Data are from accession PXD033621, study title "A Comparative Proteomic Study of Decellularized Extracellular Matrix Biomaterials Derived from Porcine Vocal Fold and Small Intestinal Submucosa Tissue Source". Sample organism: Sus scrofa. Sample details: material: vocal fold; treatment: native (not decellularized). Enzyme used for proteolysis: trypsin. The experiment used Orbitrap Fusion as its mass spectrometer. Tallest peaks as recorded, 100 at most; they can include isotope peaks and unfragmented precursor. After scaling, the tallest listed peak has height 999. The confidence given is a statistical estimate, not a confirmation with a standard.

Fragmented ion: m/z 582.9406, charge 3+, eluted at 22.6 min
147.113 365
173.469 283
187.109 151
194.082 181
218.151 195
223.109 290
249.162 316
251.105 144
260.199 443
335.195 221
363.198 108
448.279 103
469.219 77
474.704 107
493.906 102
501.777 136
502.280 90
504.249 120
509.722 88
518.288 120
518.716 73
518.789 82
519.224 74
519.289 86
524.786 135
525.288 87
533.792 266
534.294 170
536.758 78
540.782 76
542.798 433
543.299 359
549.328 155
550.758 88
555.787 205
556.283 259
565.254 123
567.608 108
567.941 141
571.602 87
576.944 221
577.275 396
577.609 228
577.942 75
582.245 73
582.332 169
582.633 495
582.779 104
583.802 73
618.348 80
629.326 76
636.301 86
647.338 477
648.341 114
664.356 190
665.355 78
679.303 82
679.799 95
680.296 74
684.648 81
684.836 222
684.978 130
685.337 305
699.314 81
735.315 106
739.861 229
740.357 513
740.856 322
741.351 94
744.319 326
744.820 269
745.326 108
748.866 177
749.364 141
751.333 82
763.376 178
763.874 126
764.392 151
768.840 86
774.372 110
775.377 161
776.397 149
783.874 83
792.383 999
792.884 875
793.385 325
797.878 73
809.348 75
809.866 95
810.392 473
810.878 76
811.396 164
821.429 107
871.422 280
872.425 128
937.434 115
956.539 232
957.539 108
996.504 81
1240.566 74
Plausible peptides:
  YSQKEDK(+58.01)YEEEIK - 75%
  none of these - 25%
Annotation: 147.113: y(1), 223.109: a(2), 251.105: b(2), 260.199: y(2), 469.219: b(7)^2, 518.288: y(4), 550.758: b(8)^2, 576.944: precursor-H2O^3, 577.275: precursor-NH3^3, 577.609: precursor-NH3^3+i, 577.942: precursor-NH3^3+2i, 629.326: y(5)-H2O, 636.301: b(5), 679.799: b(10)^2, 680.296: b(10)^2+i, 684.836: y(10)^2, 685.337: y(10)^2+i, 735.315: b(11)-H2O^2, 739.861: y(11)-H2O^2, 740.357: y(11)-NH3^2, 740.856: y(11)-NH3^2+i, 741.351: y(11)-NH3^2+2i, 744.319: b(11)^2, 744.820: b(11)^2+i, 745.326: b(11)^2+2i, 748.866: y(11)^2, 749.364: y(11)^2+i, 751.333: b(6), 783.874: y(12)-NH3^2, 792.383: y(12)^2, 792.884: y(12)^2+i, 793.385: y(12)^2+2i, 810.392: y(6), 811.396: y(6)+i, 937.434: b(7), 996.504: y(7), 1240.566: y(9)